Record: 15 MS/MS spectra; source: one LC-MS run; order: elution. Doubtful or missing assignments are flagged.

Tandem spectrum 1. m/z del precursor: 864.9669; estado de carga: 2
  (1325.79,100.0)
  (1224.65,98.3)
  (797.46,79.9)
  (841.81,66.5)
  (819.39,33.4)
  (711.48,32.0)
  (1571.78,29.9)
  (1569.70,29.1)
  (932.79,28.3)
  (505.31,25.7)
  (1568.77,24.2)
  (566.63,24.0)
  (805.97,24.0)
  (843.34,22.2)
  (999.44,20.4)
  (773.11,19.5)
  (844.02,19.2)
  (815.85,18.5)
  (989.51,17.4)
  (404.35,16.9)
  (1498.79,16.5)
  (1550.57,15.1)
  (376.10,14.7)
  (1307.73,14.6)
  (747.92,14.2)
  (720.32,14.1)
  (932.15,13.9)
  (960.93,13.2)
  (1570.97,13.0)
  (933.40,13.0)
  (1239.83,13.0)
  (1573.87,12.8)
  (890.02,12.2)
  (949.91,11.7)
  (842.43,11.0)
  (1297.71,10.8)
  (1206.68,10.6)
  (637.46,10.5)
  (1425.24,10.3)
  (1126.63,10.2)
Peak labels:
404.35	b1
505.31	b2
566.63	y2
797.46	y5
932.79	b6
989.51	b7
999.44	y7
1206.68	y9-H2O
1224.65	y9
1307.73	y10-H2O
1325.79	y10
Top hit: [TMTpro]-VTPQSDGSSS[Formyl]K[TMTpro] (0.60); alternatively [TMTpro]-VTPQSDGS[Formyl]SSK[TMTpro] (0.15); alternatively [TMTpro]-VTPQSDGSS[Formyl]SK[TMTpro] (0.15)
The fragments leave the site open.

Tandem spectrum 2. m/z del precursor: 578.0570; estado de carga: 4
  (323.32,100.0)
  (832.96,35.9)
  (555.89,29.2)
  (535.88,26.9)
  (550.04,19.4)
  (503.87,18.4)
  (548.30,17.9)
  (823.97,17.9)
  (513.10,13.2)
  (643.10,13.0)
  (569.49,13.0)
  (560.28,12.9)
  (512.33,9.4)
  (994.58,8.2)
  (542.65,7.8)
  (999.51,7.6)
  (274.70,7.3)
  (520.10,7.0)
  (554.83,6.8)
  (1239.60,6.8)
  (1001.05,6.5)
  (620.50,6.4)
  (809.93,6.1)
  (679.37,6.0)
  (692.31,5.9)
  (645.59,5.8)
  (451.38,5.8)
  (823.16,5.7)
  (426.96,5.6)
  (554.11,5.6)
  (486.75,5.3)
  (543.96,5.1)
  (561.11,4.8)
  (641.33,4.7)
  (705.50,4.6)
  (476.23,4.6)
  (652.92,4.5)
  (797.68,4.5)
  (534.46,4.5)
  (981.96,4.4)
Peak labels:
274.70	y2++
323.32	y3++
451.38	y1
503.87	b8-H2O++
513.10	b8++
535.88	y7++
548.30	y2
620.50	b10++
643.10	y9++
692.31	b5
823.97	b14-H2O++
832.96	b14++
1239.60	b10
Top hit: [TMTpro]-ATSGAC[Carbamidomethyl]TASQPQEAPPK[TMTpro] (0.90)
Chemical formula: C85[13C]14H163N23[15N]4O33S; Explained intensity: 57%; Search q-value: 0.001

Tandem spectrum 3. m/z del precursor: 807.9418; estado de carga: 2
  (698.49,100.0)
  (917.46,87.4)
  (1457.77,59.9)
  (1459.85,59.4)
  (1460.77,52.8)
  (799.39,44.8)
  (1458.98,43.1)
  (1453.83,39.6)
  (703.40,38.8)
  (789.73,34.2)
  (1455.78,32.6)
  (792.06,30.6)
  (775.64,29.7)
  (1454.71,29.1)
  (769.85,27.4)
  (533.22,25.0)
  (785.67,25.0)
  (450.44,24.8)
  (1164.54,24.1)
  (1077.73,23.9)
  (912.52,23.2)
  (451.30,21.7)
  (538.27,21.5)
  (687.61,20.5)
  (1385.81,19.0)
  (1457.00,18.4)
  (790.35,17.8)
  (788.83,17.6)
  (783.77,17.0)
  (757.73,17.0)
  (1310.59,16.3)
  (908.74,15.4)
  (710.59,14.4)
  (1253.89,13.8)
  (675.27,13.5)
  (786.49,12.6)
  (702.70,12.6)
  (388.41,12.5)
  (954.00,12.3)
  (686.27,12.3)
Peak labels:
533.22	b3
538.27	y2
686.27	b5-NH3
698.49	y4
703.40	b5
799.39	parent-H2O++
912.52	y6
917.46	b7
1077.73	b9
1164.54	b10
Top hit: [TMTpro]-GGNAVVDGCSK[TMTpro] (0.99)
Chemical formula: C55[13C]14H117N15[15N]4O22S; Explained intensity: 35%; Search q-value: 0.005

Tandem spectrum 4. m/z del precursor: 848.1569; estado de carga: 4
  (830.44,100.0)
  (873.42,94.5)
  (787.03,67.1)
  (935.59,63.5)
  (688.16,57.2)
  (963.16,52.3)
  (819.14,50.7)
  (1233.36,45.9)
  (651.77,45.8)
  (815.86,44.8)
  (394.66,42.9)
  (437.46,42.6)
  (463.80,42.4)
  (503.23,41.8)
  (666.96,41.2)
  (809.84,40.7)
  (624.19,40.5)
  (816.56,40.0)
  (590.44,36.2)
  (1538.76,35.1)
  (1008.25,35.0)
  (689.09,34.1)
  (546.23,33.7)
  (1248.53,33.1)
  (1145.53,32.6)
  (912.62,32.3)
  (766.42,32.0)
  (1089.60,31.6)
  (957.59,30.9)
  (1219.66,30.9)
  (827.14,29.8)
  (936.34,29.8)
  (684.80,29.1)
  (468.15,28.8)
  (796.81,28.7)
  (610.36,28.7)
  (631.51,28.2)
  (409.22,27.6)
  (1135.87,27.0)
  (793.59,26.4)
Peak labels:
437.46	y9++
503.23	y5
590.44	y6
816.56	y8
873.42	y9
935.59	b6
1008.25	y22++
1089.60	y11
1135.87	y24++
Top hit: [TMTpro]-ANSTQEPSQQPASSGASPLSASEGPESPGSSR (0.90)
Chemical formula: C131[13C]7H222N40[15N]2O57; Explained intensity: 25%; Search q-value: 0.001

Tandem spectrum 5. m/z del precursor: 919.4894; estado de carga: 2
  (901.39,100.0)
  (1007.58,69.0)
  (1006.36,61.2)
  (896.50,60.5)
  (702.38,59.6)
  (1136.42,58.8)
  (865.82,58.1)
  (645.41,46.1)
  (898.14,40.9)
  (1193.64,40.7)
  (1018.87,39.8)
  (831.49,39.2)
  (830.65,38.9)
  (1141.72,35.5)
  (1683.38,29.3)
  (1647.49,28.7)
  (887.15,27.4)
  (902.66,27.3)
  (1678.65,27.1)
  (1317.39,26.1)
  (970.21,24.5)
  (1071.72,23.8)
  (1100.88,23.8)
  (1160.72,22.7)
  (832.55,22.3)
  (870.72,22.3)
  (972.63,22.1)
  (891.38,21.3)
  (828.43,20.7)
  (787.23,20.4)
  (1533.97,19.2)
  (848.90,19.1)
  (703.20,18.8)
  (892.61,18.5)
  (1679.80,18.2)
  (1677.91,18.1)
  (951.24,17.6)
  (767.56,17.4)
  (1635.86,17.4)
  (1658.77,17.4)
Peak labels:
645.41	y3
702.38	y4
703.20	y4 M+1
831.49	y5
832.55	y5 M+1
1007.58	b6
1136.42	b7
1160.72	y8
1193.64	b8
Top hit: [TMTpro]-S[Formyl]EETLDEGPPK[TMTpro] (0.70); alternatively [TMTpro]-SEET[Formyl]LDEGPPK[TMTpro] (0.15)
The fragments leave the site open.

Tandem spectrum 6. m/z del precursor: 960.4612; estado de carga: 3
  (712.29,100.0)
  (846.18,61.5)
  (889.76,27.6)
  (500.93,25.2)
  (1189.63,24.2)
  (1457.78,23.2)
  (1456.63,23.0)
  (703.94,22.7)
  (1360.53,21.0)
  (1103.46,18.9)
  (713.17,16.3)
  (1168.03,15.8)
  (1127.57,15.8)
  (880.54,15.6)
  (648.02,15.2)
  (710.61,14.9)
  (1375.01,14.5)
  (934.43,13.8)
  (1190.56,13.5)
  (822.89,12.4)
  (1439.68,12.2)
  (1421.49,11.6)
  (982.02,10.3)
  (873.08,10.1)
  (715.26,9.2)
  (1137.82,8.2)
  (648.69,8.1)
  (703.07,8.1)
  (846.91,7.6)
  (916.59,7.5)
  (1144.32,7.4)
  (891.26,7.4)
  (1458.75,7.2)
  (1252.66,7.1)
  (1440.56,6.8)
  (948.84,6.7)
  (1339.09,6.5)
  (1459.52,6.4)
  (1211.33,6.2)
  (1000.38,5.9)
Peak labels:
500.93	b7++
648.69	b10++
712.29	b11++
715.26	b4
846.18	b14++
880.54	b15-H2O++
889.76	b15++
891.26	y9
1000.38	b7
1189.63	y12
1190.56	y12 M+1
1339.09	b24++
1439.68	y15-NH3
1440.56	y15-NH3 M+1
1456.63	y15
1457.78	y15 M+1
Top hit: [TMTpro]-GTHN[Deamidated]GNNPPTQPGLSPNGLNSGQMAN (0.70); alternatively [TMTpro]-GTHNGNN[Deamidated]PPTQPGLSPNGLNSGQMAN (0.05); alternatively [TMTpro]-GTHNGN[Deamidated]NPPTQPGLSPNGLNSGQMAN (0.05)
The fragments leave the site open.

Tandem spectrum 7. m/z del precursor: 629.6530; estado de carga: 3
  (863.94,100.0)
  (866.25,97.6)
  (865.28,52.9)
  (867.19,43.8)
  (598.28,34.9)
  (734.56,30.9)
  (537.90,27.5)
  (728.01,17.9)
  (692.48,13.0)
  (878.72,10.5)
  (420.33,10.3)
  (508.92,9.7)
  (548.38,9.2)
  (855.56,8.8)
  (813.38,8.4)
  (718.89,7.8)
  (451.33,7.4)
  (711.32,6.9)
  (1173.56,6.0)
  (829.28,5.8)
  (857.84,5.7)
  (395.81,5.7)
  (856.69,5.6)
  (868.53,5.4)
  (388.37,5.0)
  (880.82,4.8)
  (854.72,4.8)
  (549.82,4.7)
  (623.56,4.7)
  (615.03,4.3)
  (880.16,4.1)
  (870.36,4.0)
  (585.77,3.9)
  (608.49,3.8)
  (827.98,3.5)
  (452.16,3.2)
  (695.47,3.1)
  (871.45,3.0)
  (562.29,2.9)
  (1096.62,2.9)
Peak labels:
420.33	b1
451.33	y1
537.90	y6++
562.29	y2-NH3
598.28	b7++
692.48	y3
718.89	b9++
734.56	y9++
813.38	b4
Top hit: [TMTpro]-DYTEMNDLQK[TMTpro] + a sodium ion in place of a proton (+21.982 Da) (site open) (0.40)

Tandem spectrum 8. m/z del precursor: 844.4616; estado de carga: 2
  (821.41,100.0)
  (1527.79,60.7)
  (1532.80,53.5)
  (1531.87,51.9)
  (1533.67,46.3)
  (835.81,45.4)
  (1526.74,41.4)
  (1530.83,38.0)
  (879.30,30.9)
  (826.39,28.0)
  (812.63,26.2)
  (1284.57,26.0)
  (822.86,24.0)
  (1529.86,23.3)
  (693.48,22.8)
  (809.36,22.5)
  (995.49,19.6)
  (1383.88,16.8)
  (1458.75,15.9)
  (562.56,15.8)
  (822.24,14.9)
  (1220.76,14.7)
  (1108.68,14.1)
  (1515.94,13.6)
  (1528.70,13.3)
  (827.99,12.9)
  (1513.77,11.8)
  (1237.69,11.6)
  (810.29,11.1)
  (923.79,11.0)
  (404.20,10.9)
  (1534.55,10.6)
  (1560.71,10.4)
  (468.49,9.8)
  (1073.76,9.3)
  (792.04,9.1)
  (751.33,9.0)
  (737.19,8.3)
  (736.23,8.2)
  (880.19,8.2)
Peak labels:
693.48	y3
809.36	b4
810.29	b4 M+1
835.81	parent-H2O++
879.30	y5
880.19	y5 M+1
995.49	b6
1108.68	b7
1237.69	b8
Top hit: [TMTpro]-NNFEGEIT[Formyl]K[TMTpro] (0.90)
Chemical formula: C62[13C]14H120N14[15N]4O24; Explained intensity: 20%; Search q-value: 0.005

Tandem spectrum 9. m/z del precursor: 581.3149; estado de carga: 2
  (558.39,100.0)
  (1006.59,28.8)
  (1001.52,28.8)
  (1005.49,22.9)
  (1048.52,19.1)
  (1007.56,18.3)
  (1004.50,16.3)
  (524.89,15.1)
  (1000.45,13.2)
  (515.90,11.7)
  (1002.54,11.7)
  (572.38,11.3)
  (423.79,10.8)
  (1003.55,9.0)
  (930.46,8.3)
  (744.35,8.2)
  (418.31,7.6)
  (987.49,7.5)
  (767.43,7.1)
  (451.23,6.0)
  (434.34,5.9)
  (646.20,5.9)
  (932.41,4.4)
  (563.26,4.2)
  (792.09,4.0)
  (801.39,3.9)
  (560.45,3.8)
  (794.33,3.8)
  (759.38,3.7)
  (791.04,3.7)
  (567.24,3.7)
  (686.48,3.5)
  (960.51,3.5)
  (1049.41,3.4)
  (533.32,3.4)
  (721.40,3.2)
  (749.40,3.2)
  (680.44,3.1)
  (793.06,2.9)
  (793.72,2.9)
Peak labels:
418.31	b1
533.32	b2
572.38	parent-H2O++
680.44	b3
744.35	y6
749.40	b4-H2O
767.43	b4
930.46	b5
987.49	b6
Top hit: [TMTpro]-LS[Formyl]FSYGR (0.40)

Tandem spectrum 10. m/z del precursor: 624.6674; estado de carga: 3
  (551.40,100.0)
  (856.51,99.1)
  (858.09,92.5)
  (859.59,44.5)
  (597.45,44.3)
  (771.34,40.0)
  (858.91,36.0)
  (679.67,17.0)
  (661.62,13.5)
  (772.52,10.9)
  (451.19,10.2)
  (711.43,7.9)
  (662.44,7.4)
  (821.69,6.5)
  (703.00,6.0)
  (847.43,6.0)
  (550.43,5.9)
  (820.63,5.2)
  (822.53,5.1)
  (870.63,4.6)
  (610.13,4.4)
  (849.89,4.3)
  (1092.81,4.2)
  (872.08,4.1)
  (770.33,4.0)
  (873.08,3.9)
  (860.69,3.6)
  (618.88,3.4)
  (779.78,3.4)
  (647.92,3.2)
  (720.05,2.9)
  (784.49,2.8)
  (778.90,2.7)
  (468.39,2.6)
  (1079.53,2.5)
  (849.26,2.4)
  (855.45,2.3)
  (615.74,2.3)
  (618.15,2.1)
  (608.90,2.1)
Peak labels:
451.19	y1
468.39	b1
550.43	y2
551.40	y7++
608.90	y8++
661.62	b9++
711.43	b10++
771.34	b4
772.52	b4 M+1
870.63	b5
Top hit: [TMTpro]-YSTDVSVDEVK[TMTpro] with a sodium ion in place of a proton (+21.982 Da) (unlocalised) (0.90)

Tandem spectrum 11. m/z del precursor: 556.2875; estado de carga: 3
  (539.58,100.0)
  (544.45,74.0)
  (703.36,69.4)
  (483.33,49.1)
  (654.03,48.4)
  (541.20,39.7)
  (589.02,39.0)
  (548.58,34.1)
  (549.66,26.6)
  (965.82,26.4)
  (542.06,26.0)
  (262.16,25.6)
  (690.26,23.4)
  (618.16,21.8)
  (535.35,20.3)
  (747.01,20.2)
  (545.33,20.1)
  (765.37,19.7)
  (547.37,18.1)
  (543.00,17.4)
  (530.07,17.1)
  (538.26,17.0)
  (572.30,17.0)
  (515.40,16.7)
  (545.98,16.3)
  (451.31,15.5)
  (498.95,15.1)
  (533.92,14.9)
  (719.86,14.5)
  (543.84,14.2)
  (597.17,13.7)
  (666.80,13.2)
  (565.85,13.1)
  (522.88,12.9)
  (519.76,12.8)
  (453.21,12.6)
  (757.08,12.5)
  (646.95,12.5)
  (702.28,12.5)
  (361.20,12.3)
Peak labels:
262.16	y2
361.20	y3
483.33	b6++
539.58	b7++
572.30	y5-NH3
597.17	b8++
654.03	b9++
702.28	y6
703.36	b10++
747.01	b11++
765.37	b4
Top hit: [TMTpro]-T[Formyl]DTDAELDLVSR (0.50); alternatively [TMTpro]-TDT[Formyl]DAELDLVSR (0.35)
The fragments leave the site open.

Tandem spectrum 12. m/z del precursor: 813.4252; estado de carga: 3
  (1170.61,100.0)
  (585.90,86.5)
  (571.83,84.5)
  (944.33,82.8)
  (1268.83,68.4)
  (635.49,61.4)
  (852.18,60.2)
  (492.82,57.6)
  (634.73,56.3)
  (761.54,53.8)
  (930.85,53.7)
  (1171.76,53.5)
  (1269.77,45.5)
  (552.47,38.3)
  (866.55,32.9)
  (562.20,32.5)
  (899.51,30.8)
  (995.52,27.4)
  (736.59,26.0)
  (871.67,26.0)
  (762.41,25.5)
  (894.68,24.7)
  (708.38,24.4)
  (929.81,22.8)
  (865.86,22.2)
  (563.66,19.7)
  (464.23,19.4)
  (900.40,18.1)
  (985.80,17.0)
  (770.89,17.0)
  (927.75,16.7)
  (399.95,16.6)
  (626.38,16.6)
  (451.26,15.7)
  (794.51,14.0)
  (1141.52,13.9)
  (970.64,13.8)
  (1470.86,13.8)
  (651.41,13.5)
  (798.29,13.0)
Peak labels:
399.95	b5++
464.23	b6++
492.82	b7++
552.47	y2
585.90	b8++
634.73	b9++ or y9++
651.41	y3 or b4-H2O
865.86	b13++
871.67	y5
894.68	b14++
944.33	b15++
985.80	b16-H2O++
1170.61	b8
1268.83	y9
1269.77	y9 M+1
Top hit: [TMTpro]-GVHAEEGWPNS[Formyl]AYGVTK[TMTpro] (0.50)

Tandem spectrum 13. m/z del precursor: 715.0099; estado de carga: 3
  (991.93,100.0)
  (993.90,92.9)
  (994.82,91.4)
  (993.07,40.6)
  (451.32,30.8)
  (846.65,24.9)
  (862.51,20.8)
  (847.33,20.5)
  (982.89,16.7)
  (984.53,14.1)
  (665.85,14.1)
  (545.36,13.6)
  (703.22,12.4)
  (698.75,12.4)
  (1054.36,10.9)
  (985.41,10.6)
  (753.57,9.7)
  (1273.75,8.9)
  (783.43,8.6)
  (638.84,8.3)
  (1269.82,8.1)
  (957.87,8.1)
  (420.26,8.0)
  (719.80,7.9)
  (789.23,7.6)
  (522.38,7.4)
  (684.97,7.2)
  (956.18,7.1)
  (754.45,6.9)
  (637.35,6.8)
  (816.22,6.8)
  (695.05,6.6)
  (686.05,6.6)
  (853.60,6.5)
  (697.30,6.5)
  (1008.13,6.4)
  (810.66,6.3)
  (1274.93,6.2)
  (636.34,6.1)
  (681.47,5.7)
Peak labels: no ion series assigned
Top hit: unidentified

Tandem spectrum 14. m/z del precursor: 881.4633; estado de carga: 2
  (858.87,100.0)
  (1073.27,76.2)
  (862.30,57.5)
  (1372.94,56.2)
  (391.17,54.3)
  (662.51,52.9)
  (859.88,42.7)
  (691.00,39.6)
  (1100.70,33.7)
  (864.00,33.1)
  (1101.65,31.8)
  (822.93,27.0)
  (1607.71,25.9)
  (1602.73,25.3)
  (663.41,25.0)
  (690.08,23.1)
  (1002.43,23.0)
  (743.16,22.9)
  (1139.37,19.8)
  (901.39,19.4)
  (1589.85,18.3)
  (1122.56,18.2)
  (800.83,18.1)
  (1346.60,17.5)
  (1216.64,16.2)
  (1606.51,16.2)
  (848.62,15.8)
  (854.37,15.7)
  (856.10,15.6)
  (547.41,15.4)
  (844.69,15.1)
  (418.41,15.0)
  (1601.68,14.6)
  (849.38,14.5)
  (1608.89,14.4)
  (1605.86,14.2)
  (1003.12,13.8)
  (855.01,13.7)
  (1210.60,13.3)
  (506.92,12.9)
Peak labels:
391.17	y3
418.41	b1
547.41	b2
662.51	b3
663.41	b3 M+1
690.08	y6
862.30	b5
1100.70	y10
Top hit: [TMTpro]-IEDVTPIPSDS[Formyl]TR (0.45); alternatively [TMTpro]-IEDVTPIPSDST[Formyl]R (0.40)
The fragments leave the site open.

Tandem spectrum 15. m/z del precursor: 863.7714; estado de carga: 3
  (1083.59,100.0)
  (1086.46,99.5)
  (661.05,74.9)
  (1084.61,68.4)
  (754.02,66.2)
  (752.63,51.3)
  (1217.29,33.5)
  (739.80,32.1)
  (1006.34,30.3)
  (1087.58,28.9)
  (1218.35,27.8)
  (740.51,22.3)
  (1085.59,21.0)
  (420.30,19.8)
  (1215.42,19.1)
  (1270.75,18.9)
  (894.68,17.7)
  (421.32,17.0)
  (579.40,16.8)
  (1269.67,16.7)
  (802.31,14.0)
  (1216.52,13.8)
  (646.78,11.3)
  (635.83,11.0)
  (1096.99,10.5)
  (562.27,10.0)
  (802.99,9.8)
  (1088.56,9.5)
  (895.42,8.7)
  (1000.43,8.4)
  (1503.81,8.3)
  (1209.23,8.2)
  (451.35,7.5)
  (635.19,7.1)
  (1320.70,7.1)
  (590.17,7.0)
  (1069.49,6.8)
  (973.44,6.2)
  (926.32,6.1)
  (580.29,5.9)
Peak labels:
451.35	y1
562.27	a3
579.40	y2
580.29	y2 M+1
590.17	b3
661.05	b11++
752.63	y9++
754.02	b12++
802.31	b13++ or b5
894.68	y13++
973.44	b8
1000.43	y15++
1006.34	b16++
1083.59	y6
1084.61	y6 M+1
1086.46	y17++ or b9
1269.67	y7
1320.70	b11
1503.81	y9
Top hit: [TMTpro]-NGNPN[Deamidated]GGGLPHWPEYDQK[TMTpro] (0.60); alternatively [TMTpro]-N[Deamidated]GNPNGGGLPHWPEYDQK[TMTpro] (0.25)
The fragments leave the site open.

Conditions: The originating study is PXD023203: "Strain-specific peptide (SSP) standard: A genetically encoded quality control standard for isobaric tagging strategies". Biological source: Mus musculus. Experimental condition: material: liver; mixed channels: liver from 8 mouse strains (129S1/SvImJ, A/J, C57BL/6J, CAST/EiJ, NOD/ShiLtJ, NZO/HlLtJ, PWK/PhJ, WSB/EiJ). Digest: trypsin. The spectra come from Orbitrap Eclipse, and fragmentation was by CID. The fragment scans are low resolution (about ±0.5 m/z).